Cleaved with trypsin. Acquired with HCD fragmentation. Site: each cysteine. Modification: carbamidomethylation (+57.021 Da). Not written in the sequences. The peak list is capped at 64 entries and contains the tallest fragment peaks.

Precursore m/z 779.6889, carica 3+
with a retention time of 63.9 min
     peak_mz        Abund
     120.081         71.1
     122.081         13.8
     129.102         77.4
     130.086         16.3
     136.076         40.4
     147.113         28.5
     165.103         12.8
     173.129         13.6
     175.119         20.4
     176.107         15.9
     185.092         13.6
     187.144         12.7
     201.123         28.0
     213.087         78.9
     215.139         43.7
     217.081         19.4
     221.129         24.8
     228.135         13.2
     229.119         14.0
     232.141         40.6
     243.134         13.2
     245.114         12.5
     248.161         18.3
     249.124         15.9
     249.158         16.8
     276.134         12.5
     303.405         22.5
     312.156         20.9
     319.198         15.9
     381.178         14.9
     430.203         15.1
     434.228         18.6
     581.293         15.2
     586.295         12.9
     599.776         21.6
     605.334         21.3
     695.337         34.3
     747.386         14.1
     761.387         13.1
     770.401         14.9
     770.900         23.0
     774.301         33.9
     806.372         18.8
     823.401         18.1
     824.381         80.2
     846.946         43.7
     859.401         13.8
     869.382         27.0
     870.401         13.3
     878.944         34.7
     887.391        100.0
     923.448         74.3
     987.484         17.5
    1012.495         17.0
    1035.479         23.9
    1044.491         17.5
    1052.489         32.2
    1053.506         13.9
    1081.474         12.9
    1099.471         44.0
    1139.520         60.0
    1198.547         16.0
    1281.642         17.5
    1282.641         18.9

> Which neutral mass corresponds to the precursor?
2336.045 Da, calculated as (m/z − 1.00728) × 3.

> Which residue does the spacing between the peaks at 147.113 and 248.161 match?
The spacing of 101.048 matches threonine (T), whose residue mass is 101.048.

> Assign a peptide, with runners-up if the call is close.
EM(ox)RPDELPDVSEVENFDATK, 0.95

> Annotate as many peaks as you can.
imm. F 120.081 | y1-H2O+ 129.102 | y1-NH3+ 130.086 | y1+ 147.113 | int(EV-CO) 201.123 | b2-CH4SO+ 213.087 | int(EL-CO) 215.139 | int(SE) 217.081 | int(EV) 229.119 | int(EL) 243.134 | y2+ 248.161 | int(PDV) 312.156 | y3+ 319.198 | y4+ 434.228 | y5+ 581.293 | b10++ 599.776 | y6+ 695.337 | b6+ 774.301 | y7-H2O+ 806.372 | y7+ 824.381 | a7+ 859.401 | b7-H2O+ 869.382 | b7+ 887.391 | y8+ 923.448 | b9-CH4SO+ 1035.479 | y9+ 1052.489 | b9-H2O+ 1081.474 | b9+ 1099.471 | y10+ 1139.520 | b10+ 1198.547

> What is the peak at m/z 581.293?
At m/z 581.293: y5+, corresponding to the last 5 residues (FDATK), charge 1+.

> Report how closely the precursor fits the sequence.
That is an error of -1.3 ppm, since the calculated m/z is 779.6899.

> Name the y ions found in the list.
y1, y2, y3, y4, y5, y6, y7, y8, y9 and y10.

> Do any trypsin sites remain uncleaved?
Zero missed sites.